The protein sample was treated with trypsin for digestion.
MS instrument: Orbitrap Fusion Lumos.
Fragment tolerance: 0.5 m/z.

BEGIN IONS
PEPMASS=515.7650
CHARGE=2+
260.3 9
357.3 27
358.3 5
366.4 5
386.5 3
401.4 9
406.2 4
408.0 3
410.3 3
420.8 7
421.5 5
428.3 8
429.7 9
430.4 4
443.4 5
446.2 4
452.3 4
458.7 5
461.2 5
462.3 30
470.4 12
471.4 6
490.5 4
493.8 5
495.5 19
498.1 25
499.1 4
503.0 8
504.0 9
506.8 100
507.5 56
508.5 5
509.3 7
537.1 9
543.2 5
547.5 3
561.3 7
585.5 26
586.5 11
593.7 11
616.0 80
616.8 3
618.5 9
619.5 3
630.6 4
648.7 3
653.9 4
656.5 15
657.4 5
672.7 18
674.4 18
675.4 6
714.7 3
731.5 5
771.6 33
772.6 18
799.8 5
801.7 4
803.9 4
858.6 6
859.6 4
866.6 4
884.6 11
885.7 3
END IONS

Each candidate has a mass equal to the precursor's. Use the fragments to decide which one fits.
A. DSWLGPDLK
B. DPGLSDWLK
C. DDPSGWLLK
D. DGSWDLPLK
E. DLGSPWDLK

Answer: D

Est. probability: 99%
Assignments: {"260.3": "b3 or y2", "357.3": "y3", "358.3": "y3 M+1", "428.3": "b4-H2O", "446.2": "b4", "470.4": "y4", "506.8": "precursor-H2O++", "543.2": "b5-H2O", "561.3": "b5", "585.5": "y5", "586.5": "y5 M+1", "656.5": "b6-H2O", "657.4": "b6-H2O M+1", "674.4": "b6", "675.4": "b6 M+1", "771.6": "y6", "772.6": "y6 M+1", "858.6": "y7", "859.6": "y7 M+1", "866.6": "b8-H2O", "884.6": "b8", "885.7": "b8 M+1"}